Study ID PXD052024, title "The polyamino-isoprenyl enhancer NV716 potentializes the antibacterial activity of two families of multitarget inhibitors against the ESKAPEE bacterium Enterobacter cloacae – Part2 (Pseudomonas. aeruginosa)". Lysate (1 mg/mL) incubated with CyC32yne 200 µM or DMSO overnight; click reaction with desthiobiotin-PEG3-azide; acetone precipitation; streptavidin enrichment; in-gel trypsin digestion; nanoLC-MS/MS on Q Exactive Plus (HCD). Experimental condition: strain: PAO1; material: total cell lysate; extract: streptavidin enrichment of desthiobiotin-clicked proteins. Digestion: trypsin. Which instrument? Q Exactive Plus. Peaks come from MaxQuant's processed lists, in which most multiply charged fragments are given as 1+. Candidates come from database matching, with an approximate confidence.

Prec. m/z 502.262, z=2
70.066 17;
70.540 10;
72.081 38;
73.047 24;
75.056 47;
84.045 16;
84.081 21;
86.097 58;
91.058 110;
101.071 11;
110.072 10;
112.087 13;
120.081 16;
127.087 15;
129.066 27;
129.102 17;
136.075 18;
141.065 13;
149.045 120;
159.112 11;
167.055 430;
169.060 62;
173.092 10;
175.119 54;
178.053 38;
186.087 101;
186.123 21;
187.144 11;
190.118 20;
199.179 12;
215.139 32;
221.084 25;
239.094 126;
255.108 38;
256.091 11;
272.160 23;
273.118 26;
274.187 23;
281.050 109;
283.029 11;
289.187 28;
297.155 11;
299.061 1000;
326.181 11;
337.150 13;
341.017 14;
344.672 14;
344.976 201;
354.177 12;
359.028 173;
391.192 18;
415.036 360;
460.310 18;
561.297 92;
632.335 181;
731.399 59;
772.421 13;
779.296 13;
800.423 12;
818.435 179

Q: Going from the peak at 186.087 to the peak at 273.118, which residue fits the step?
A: Observed 87.031, residue mass 87.032, matched to serine (S).

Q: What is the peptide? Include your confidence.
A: GQSVAGLSER
ID confidence: secure, 99%

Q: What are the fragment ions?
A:
mz,ion
72.081,immonium V
84.045,immonium E-H2O
86.097,immonium L/I
101.071,immonium Q
112.087,immonium R-NH3
169.060,b2-NH3
175.119,y1
186.087,b2
255.108,b3-H2O
256.091,b3-NH3
273.118,b3
354.177,b4-H2O
391.192,y3
561.297,y5
632.335,y6
731.399,y7
800.423,y8-H2O
818.435,y8

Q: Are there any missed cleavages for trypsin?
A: Zero missed sites.